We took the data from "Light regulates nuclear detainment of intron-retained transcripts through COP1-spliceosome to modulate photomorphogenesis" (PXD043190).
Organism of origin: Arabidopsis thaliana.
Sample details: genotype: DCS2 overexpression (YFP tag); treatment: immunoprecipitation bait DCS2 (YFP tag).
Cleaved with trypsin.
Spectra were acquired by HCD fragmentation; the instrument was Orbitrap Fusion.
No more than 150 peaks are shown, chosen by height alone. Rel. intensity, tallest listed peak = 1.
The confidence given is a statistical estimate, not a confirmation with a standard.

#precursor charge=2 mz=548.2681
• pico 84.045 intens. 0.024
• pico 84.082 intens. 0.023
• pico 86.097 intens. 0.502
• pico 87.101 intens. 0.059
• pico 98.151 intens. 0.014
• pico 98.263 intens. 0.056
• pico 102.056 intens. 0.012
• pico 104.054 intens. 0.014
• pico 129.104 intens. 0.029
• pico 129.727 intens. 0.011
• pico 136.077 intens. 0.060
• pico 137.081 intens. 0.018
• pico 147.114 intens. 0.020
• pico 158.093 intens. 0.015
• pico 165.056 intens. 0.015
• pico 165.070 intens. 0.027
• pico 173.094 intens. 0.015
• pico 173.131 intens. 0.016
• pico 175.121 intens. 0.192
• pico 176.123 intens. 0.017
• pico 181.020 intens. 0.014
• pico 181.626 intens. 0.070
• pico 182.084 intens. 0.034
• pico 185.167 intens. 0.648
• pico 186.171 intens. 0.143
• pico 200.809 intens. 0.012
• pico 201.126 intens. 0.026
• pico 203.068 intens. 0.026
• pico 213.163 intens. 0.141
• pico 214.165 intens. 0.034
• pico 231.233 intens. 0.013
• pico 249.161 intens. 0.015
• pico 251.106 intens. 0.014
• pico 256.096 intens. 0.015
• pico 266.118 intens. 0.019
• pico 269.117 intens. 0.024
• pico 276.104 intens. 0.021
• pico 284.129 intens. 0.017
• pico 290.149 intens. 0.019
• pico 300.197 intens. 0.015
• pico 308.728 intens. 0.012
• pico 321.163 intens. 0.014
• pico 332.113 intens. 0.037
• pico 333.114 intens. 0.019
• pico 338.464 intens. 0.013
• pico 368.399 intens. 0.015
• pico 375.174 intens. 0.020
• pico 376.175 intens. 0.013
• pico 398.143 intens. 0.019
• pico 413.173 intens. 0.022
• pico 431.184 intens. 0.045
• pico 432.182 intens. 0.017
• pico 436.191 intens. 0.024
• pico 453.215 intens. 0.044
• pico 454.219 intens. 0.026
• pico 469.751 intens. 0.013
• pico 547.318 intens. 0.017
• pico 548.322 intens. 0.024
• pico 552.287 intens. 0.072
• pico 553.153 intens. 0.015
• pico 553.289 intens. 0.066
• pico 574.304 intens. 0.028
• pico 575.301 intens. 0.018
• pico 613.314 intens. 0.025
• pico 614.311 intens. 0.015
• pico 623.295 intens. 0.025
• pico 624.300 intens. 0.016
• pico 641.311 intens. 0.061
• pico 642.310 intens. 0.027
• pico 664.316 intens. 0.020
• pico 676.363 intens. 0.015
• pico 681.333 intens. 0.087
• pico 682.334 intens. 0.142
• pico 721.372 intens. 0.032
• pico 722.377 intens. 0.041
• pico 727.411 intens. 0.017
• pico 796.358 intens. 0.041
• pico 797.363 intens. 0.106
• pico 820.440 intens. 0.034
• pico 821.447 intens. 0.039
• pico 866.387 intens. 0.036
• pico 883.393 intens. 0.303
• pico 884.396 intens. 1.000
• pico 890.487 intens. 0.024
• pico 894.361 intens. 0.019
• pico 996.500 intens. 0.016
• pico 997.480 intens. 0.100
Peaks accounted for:
y1 +R	175.121
y2 +D	290.149
y3 +Y	453.215
y4 +V	552.287
y5 +E	681.333
y6 +D	796.358
y7 +S	883.393
b2 +VI	213.163
b3 +S	300.197
y1-NH3	158.093
y3-NH3	436.191
a2	185.167
internal-IS-CO	173.131
internal-IS	201.126
internal-SD	203.068
internal-SDE	332.113
internal-SDEV	431.184
imm. E-H2O	84.045
imm. L/I	86.097
imm. E	102.056
imm. Y	136.077
imm. L/I 13C	87.101
imm. Y 13C	137.081
y1 13C	176.123
a2 13C	186.171
b2 13C	214.165
internal-SDE 13C	333.114
y3 13C	454.219
Candidate: VISDEVYDR
Probability correct: 99%
Modified residues: none
Formula: C47H74N12O18
Residues the ladder does not order: V1-I2